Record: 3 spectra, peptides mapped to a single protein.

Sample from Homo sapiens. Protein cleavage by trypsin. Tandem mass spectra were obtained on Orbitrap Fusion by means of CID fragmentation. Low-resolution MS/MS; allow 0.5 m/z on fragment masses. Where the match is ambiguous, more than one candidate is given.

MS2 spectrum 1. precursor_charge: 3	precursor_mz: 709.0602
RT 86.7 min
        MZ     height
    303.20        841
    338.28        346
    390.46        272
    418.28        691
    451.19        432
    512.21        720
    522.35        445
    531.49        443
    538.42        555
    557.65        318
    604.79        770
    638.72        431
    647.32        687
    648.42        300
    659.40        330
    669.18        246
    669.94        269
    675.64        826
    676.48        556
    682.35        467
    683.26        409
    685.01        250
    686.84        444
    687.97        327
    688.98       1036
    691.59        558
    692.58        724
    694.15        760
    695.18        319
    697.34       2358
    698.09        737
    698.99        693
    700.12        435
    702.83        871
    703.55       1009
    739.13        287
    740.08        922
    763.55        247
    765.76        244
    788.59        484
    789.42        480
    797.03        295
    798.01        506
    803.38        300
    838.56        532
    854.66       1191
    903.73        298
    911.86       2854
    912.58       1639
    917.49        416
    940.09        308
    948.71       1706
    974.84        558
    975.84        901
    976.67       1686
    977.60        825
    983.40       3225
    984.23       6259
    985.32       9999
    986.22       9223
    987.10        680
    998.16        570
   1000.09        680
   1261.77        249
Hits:
  [TMTpro]-LIQEEK[TMTpro]ENTEQR | 99%
Interpreted peaks: {"303.20": "y2+", "418.28": "b1+", "531.49": "b2+", "604.79": "y7++", "647.32": "y5+", "648.42": "y5+ iso1", "659.40": "b3+", "675.64": "b6++", "740.08": "b7++", "797.03": "b8++", "798.01": "y10++", "854.66": "y11++", "911.86": "b10++", "917.49": "b5+", "975.84": "b11++"}

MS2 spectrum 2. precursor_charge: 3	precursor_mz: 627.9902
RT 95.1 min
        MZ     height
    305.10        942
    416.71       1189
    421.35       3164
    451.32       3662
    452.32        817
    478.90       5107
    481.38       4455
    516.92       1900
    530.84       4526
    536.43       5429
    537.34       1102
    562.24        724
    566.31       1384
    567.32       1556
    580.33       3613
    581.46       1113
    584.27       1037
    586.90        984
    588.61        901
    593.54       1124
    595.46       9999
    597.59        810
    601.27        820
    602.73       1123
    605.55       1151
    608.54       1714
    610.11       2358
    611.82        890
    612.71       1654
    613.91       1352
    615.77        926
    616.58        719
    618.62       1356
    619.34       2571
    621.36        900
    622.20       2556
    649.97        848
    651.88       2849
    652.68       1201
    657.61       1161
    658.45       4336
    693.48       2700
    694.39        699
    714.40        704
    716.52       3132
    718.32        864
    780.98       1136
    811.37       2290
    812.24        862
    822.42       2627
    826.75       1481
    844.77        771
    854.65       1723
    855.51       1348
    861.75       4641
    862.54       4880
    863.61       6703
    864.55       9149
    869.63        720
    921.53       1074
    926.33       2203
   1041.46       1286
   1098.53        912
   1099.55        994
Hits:
  [TMTpro]-FDEDDDK[TMTpro]SFR | 99%
Interpreted peaks: {"421.35": "y4++", "478.90": "y5++", "536.43": "y6++", "567.32": "b2+", "622.20": "precursor-H2O+++", "658.45": "y8++", "780.98": "b8++", "811.37": "b4+", "812.24": "b4+ iso1", "854.65": "b9++", "926.33": "b5+", "1041.46": "b6+"}

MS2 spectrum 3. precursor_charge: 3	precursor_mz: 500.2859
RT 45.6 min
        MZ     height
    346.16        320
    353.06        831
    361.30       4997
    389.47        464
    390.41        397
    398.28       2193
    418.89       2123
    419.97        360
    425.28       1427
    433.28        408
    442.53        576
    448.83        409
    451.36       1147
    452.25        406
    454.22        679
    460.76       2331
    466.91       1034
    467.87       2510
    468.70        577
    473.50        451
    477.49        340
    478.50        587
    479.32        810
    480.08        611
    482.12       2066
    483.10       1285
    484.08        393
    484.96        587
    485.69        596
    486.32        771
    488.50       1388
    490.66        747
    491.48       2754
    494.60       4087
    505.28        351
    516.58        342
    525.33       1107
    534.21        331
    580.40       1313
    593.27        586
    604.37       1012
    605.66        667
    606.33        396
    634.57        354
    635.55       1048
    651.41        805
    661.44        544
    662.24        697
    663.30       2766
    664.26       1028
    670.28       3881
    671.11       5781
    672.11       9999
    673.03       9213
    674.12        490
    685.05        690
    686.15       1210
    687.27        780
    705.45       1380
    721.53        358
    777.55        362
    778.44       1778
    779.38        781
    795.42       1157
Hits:
  [TMTpro]-QTEDK[TMTpro]NR | 90%
Interpreted peaks: {"361.30": "y3++", "418.89": "y4++", "433.28": "b1+", "494.60": "precursor-H2O+++", "663.30": "b3+", "664.26": "b3+ iso1", "721.53": "y3+", "778.44": "b4+", "779.38": "b4+ iso1"}

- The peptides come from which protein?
  Liprin-alpha-1 (PPFIA1, Q13136).

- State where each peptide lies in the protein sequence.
  QTEDKNR (359-365), LIQEEKENTEQR (645-656), FDEDDDKSFR (1126-1135).

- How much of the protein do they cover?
  Coverage = 29/1202 residues = 2%.